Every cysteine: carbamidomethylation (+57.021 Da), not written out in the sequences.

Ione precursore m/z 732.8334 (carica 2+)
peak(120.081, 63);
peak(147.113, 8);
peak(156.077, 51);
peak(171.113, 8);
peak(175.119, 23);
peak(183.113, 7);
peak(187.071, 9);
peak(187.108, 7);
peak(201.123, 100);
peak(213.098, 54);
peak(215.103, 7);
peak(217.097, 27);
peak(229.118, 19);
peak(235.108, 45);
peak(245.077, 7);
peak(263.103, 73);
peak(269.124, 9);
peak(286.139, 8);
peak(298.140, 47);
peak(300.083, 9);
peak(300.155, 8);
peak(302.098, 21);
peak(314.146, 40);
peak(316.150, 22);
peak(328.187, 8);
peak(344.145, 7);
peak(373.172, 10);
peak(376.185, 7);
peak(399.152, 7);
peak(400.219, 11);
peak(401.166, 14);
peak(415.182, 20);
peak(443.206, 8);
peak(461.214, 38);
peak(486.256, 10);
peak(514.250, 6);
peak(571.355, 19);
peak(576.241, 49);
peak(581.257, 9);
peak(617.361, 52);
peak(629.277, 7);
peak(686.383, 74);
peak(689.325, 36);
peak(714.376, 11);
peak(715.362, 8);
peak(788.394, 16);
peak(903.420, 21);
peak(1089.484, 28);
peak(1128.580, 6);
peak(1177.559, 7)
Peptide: FDLGQ[+0.9840]DVIDFTGH (confidence 99%)
Calculated monoisotopic mass: 1463.6569 Da; Precursor mass error: -3.2 ppm; Explained intensity: 67%; Precursor neutral mass: 1463.652 Da; Residues the ladder does not order: F1-D2, G4-Q5
Assignments: 201.12 -> int(DL-CO) | 263.10 -> b2 | 120.08 -> F immonium | 213.10 -> y2 | 156.08 -> y1 | 576.24 -> y5 | 235.11 -> a2 | 314.15 -> y3 | 461.21 -> y4 | 689.33 -> y6 | 1089.48 -> y10 | 302.10 -> int(GQ[+0.9840]D) | 903.42 -> y8 | 415.18 -> int(DLGQ[+0.9840]) | 229.12 -> int(DL) | 788.39 -> y7 | 401.17 -> int(GQ[+0.9840]DV) | 187.07 -> int(GQ[+0.9840]) | 328.19 -> int(DVI) | 171.11 -> int(LG) | 300.16 -> int(LGQ[+0.9840]) | 443.21 -> y4-H2O | 286.14 -> int(DLG) | 245.08 -> int(Q[+0.9840]D) | 376.19 -> b3 | 344.15 -> int(Q[+0.9840]DV) | 187.11 -> int(DV-CO) | 215.10 -> int(DV)

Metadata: The sample derives from Homo sapiens. Sample details: clinical group: histologically normal; time: fetal; material: brain; extract: basic reversed-phase peptide fractionation; method: basic reversed-phase fractionation, LTQ Orbitrap Elite; fraction: 02. Spectra were acquired by HCD fragmentation.